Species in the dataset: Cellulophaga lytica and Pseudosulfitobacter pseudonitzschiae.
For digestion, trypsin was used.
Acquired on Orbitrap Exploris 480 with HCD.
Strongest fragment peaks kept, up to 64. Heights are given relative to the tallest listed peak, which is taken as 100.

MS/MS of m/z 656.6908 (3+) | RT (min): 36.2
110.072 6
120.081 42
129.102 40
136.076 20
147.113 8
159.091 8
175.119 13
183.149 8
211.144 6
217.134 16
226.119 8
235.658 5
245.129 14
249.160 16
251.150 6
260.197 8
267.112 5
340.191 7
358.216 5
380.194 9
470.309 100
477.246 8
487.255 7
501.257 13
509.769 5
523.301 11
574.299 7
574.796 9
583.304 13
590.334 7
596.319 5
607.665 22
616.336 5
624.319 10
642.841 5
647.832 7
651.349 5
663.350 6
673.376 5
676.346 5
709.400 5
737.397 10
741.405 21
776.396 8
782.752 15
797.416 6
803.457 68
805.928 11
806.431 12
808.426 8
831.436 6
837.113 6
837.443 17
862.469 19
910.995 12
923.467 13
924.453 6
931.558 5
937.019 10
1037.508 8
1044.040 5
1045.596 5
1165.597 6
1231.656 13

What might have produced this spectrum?
FPLEHIADNKFWPVVR
Assignment confidence: high, 99%

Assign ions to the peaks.
110.07,immonium H
120.08,immonium F
159.09,immonium W
175.12,y1
183.15,internal PL-CO
211.14,internal PL
217.13,a2
235.66,y4^2
245.13,b2
251.15,internal HI
358.22,b3
380.19,internal LEH
470.31,y4
477.25,internal PLEH
487.26,b4
523.30,y8^2
574.30,b10-H2O^2
574.80,b10-NH3^2
583.30,b10^2
590.33,internal PLEHI
596.32,a5
607.67,y15^3
616.34,y10^2
624.32,b5
647.83,b11-H2O^2
709.40,a6
737.40,b6
741.41,y12^2
797.42,y13-NH3^2
803.46,y6
805.93,y13^2
806.43,y13^2 M+1
862.47,y14^2
911.00,y15^2
923.47,b8
931.56,y7
1037.51,b9
1045.60,y8
1165.60,b10
1231.66,y10